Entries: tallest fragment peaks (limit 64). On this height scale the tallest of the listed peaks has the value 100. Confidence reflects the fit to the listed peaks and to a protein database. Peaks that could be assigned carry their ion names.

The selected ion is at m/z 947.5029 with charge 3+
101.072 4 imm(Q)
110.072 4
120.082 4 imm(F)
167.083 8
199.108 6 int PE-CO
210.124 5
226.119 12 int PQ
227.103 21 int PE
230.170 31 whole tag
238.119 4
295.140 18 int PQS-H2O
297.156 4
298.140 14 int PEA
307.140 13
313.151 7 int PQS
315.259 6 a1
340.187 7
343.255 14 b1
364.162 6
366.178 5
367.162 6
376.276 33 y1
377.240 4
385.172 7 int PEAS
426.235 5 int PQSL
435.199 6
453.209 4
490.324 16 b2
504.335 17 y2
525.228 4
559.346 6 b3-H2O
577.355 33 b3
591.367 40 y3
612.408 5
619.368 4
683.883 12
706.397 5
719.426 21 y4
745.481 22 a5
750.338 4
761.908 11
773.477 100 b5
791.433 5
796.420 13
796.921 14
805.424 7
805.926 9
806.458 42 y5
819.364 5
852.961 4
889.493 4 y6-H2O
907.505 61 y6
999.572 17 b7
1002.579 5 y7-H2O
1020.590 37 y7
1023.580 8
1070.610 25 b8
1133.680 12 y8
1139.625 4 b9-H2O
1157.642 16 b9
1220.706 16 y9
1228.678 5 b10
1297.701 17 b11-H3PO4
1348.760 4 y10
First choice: [+229.1629]-LFSPVPEASAS[+79.9663]PQSLLTSQSQK[+229.1629], probability 99%
Monoisotopic mass: 2839.4774 Da | Precursor mass error: +3.3 ppm | Explained intensity: 79% | Cleavages seen: 18 of 21 | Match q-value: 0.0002 | Organism: Rattus norvegicus | Residues the ladder does not order: P4-V5, P6-E7, S11-P12

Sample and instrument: Organism of origin: Rattus norvegicus. Experimental condition: strain: INS-1E; material: cell lysate; medium: Krebs-Ringer bicarbonate HEPES buffer; extract: TiO2 phosphopeptide-enriched; multiplexed conditions: high glucose 16.7 mM and low glucose 2.5 mM at 5, 30 and 60 min. Cleavage enzyme: trypsin. The mass spectrometer used for acquisition was LTQ Orbitrap Elite.